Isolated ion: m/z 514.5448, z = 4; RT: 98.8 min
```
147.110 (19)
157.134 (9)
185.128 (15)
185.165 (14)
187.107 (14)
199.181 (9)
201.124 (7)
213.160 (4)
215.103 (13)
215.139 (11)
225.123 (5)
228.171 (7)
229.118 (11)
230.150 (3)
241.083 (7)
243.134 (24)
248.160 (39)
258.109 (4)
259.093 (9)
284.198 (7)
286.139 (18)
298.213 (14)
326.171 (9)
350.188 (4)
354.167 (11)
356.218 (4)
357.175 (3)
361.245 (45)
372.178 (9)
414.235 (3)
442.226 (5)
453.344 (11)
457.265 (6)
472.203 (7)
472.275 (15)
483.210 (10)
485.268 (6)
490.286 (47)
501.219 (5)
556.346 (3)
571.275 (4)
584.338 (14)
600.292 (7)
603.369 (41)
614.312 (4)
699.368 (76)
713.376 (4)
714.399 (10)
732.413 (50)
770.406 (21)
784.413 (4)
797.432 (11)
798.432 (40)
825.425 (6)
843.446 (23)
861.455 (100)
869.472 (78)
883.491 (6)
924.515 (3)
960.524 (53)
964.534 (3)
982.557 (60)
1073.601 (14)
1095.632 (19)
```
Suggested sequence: VKVDAADVALLVEELELTK [99%]
Mods: none | Chemical formula: C92H159N21O31 | Calculated mass: 2054.1511 Da | Precursor error: -0.5 ppm | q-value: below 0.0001 | Species: Sordaria macrospora | Stretches of unproven order: V1-K2, V3-A6, T18-K19
Labelled peaks: 157.134 is int AL-28, 185.128 is int AL, 185.165 is int LV-28, 187.107 is int VD-28, 201.124 is int VE-28, 213.160 is int LV, 215.103 is int VD, 215.139 is int LT, 225.123 is int EL-18, 228.171 is b2, 229.118 is int VE, 230.150 is y2-18, 241.083 is int EE-18, 243.134 is int EL, 248.160 is y2, 258.109 is int DAA, 259.093 is int EE, 284.198 is int VAL, 286.139 is int VDA, 298.213 is int ALL, 350.188 is b7^2+, 354.167 is int EEL-18, 356.218 is int LEL, 357.175 is int VDAA, 361.245 is y3, 372.178 is int EEL, 414.235 is int KVDA, 457.265 is int LELT, 472.275 is y4-18, 490.286 is y4, 501.219 is int EELE, 556.346 is a6, 584.338 is b6, 603.369 is y5, 699.368 is b7, 714.399 is y6-18, 732.413 is y6, 798.432 is b8, 843.446 is y7-18, 861.455 is y7, 869.472 is b9, 960.524 is y8, 964.534 is b10-18, 982.557 is b10, 1073.601 is y9, 1095.632 is b11

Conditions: Species of origin: Sordaria macrospora. The sample: strain: R19027 (wild type); genotype: wild type; genome: PRJNA391581; material: mycelium; time: 7 days; medium: BMM liquid medium; method: trypsin digestion, pH 8. Peptides were generated by digestion with trypsin.